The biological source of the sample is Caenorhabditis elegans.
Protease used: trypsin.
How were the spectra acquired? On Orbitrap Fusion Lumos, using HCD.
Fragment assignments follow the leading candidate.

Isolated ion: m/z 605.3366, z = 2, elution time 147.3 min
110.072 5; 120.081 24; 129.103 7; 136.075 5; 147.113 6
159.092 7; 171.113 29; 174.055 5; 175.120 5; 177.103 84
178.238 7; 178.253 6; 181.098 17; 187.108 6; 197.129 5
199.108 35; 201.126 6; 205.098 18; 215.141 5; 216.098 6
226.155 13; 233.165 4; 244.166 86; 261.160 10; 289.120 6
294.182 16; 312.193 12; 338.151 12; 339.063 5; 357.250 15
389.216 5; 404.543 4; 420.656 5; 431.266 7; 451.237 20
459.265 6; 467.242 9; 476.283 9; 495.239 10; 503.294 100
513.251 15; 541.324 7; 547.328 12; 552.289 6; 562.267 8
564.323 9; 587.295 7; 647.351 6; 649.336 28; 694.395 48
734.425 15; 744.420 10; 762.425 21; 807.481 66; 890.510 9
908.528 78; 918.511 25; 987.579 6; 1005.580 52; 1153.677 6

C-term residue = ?
It is lysine (K).

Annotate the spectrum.
147.11 [y1], 244.17 [y2], 357.25 [y3], 547.33 [y4], 694.40 [y5], 807.48 [y6], 908.53 [y7], 1005.58 [y8], 503.29 [y8^2], 205.10 [b2], 129.10 [y1-H2O], 226.16 [y2-H2O], 890.51 [y7-H2O], 987.58 [y8-H2O], 177.10 [a2], 171.11 [int PT-CO], 181.10 [int PT-H2O], 197.13 [int TL-H2O], 199.11 [int PT], 215.14 [int TL], 233.17 [int LF-CO], 261.16 [int LF], 294.18 [int PTL-H2O], 312.19 [int PTL], 338.15 [int FW(kyn)], 451.24 [int LFW(kyn)], 459.27 [int FPTL], 564.32 [int LFW(kyn)L], 649.34 [int PTLFW(kyn)], 762.43 [int PTLFW(kyn)L], 120.08 [immonium F], 159.09 [immonium W]

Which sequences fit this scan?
{"GFPTLFW(kyn)LPK": 0.90}

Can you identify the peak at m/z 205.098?
The peak at m/z 205.098 is b2: the first 2 residues (GF), charge 1+.

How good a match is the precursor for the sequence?
We calculate m/z 605.3370, so the error is -0.6 ppm.